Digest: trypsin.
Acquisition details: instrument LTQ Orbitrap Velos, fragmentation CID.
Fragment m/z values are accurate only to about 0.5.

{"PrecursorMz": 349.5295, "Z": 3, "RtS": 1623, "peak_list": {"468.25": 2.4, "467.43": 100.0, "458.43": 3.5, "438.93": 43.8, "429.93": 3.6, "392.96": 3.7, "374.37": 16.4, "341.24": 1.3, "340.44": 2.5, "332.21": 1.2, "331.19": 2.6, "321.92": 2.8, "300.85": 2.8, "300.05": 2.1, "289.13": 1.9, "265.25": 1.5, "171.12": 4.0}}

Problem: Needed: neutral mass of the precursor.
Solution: That works out to 1045.567 Da: (m/z − 1.00728) × 3.

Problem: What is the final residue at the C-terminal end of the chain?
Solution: That is arginine (R).

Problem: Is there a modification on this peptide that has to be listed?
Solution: No modification to report.

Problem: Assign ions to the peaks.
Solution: 331.19 y2 +RR, 300.85 y5 2+ +APT, 374.37 y6 2+ +F, 438.93 y7 2+ +E, 467.43 y8 2+ +G, 171.12 b2 +LG, 300.05 b3 +E

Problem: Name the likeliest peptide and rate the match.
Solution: LGEFAPTRR
Conf.: 0.99

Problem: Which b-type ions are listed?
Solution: b2 and b3.

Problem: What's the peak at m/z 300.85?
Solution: The peak at m/z 300.85 is assigned to y5 2+, which represents the last 5 residues (APTRR), charge 2+.

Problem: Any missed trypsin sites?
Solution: 1 found, after R8.

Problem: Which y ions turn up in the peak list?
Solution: y2, y5, y6, y7 and y8.